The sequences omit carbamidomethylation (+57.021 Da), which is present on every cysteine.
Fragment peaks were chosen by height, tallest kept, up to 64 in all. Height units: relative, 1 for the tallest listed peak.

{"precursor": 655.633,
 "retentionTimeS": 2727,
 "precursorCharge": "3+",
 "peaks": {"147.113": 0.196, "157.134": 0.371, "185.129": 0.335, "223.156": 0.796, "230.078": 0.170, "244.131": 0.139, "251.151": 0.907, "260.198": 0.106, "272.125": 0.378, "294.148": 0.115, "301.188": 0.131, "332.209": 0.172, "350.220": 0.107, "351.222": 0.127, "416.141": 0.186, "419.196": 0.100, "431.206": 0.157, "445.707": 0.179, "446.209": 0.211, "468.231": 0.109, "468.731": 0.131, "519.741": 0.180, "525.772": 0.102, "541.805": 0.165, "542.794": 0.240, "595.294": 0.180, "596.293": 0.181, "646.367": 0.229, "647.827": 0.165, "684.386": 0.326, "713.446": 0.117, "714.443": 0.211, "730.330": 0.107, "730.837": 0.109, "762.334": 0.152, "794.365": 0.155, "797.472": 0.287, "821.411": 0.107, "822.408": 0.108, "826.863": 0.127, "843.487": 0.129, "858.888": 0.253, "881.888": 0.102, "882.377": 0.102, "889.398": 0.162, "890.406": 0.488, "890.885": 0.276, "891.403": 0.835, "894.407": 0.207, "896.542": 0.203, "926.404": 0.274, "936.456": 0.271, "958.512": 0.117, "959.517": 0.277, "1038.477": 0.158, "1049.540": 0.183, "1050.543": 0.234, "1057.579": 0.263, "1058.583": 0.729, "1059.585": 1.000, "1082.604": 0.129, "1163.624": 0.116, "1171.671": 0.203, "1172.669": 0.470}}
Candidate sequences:
1. LAEQAERFDEMVDHM(+15.99)K	90%
Mods: oxidation on M15
Intensity explained: 18%
Backbone bonds with an ion: 6 of 15
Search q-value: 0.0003
From protein: 14-3-3-like protein (1433:1, D7FN58)
Position in protein: 13-28
Protein's organism: Ectocarpus siliculosus
Measured neutral mass: 1963.877 Da
Annotation: 147.113 [y1]; 294.148 [y2]; 431.206 [y3]; 762.334 [y12²⁺]; 890.885 [y14²⁺]; 926.404 [y15²⁺]; 185.129 [b2]; 730.330 [y12-CH4SO²⁺]; 858.888 [y14-CH4SO²⁺]; 881.888 [y14-H2O²⁺]; 882.377 [y14-NH3²⁺]; 894.407 [y15-CH4SO²⁺]; 157.134 [a2]; 730.837 [y12-CH4SO²⁺ 13C]
Likely also present: NDGEVIHFVGPK (2+, m/z 656.34): 230.078 [b2]; 301.188 [y3]; 416.141 [b4]; 684.386 [y6]; 797.472 [y7]; 1082.604 [y10]

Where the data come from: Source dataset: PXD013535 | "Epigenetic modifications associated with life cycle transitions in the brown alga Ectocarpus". Origin (species): Ectocarpus siliculosus. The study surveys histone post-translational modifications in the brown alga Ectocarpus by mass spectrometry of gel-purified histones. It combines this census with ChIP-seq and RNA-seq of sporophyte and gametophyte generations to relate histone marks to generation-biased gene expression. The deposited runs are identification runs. Conditions of this sample: strain: Ec32; material: histones from isolated nuclei; extract: acid-extracted histones, SDS-PAGE gel band, protease digest. Proteins were subjected to digestion with trypsin. Fragmentation: HCD; instrument: Q Exactive HF-X.